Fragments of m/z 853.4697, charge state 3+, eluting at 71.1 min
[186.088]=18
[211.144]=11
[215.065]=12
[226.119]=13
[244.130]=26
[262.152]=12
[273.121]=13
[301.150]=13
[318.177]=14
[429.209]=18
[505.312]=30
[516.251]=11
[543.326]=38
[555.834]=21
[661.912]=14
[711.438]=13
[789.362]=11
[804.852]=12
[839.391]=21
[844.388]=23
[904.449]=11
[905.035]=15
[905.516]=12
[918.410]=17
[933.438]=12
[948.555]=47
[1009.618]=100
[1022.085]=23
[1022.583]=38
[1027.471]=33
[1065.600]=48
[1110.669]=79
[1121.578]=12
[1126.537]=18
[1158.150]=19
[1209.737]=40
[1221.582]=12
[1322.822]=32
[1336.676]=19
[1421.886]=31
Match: SGVGQSFSSNSVVLVTPQLKPLGTR
How sure: 99%
Other candidates: -
Modified residues: none
Elemental formula: C112H188N32O36
Protein: Ribosomal protein L14 (rpl14, E6ZER3)
Organism: Ectocarpus siliculosus
Observed mass: 2557.387 Da
Ions assigned: 186.088 [GQ internal] | 211.144 [PL internal] | 226.119 [b3-H2O] | 244.130 [b3] | 273.121 [GQS internal] | 301.150 [b4] | 429.209 [b5] | 505.312 [y9++] | 516.251 [b6] | 543.326 [y5] | 555.834 [y10++] | 661.912 [y12++] | 711.438 [y13++] | 905.035 [y17++] | 948.555 [y18++] | 1009.618 [y9] | 1022.085 [y19++] | 1022.583 [y19++ isotope] | 1065.600 [y20++] | 1110.669 [y10] | 1158.150 [y22++] | 1209.737 [y11] | 1322.822 [y12] | 1421.886 [y13]

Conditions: Sample origin: Ectocarpus siliculosus. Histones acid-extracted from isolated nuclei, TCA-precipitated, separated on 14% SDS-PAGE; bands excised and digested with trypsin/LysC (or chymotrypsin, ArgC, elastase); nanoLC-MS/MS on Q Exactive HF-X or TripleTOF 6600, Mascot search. Experimental condition: strain: Ec32; material: histones from isolated nuclei; extract: acid-extracted histones, SDS-PAGE gel band, protease digest. The sample was digested using trypsin. Instrument and fragmentation method: Q Exactive HF-X, HCD.